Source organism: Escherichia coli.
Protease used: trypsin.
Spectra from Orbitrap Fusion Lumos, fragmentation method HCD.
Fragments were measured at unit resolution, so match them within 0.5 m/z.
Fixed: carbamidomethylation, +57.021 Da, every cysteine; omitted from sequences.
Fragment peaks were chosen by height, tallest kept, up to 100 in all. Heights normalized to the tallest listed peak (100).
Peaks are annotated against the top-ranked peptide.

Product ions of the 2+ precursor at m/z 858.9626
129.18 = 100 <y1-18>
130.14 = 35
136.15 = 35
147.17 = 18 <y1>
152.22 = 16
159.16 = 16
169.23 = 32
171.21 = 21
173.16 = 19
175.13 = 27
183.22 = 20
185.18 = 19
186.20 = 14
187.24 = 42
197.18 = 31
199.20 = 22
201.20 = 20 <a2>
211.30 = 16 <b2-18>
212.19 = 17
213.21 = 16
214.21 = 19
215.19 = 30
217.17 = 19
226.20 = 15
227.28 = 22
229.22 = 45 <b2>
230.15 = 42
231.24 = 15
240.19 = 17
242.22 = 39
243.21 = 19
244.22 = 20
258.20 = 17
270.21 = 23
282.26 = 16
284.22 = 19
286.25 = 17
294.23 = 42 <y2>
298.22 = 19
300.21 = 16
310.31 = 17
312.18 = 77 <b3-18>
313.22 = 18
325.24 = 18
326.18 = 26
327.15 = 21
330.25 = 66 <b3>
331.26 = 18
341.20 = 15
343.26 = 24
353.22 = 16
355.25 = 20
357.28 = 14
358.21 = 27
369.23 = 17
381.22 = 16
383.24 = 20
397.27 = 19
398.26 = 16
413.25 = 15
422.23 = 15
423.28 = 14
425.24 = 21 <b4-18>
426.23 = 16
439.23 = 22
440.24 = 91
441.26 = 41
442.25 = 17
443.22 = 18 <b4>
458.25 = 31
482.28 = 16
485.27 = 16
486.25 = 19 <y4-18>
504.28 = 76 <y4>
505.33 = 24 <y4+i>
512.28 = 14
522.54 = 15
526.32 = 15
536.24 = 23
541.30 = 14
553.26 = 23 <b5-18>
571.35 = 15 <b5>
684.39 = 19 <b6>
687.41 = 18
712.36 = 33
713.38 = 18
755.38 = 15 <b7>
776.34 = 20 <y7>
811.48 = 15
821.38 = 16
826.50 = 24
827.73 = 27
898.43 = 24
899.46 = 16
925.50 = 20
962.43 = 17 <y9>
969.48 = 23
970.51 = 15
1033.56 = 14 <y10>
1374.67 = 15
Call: IDTLQLASVGNTPLM(ox)K (prob. 0.99)
Modifications: oxidation on M15; Mass error: -1.2 ppm; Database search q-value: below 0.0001; Protein: HTH-type transcriptional regulator TreR (treR, P36673); Measured neutral mass: 1715.911 Da